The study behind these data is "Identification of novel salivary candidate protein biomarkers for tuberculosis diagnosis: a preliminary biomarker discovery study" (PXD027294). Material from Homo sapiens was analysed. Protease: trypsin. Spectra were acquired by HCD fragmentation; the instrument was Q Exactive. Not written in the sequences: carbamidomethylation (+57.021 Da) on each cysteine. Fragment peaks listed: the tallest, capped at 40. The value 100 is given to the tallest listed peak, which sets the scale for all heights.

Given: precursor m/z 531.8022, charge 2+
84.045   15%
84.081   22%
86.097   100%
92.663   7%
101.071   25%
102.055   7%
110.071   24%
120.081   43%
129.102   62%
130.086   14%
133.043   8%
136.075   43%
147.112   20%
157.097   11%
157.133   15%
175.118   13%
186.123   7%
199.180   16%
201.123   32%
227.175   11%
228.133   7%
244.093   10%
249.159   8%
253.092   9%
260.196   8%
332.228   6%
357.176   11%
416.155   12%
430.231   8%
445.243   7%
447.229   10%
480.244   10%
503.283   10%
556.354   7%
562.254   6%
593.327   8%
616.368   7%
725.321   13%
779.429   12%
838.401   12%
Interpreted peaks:
* 84.045 = imm(E-H2O)
* 84.081 = imm(K-NH3)
* 86.097 = imm(L/I)
* 102.055 = imm(E)
* 120.081 = imm(F)
* 129.102 = a1
* 130.086 = y1-NH3
* 147.112 = y1
* 157.097 = b1
* 228.133 = b2
* 445.243 = y8-NH3(2+)
* 480.244 = y4
* 593.327 = y5
Best match: (carb)-IANKLFGEK, 0.70; something unlisted, 0.30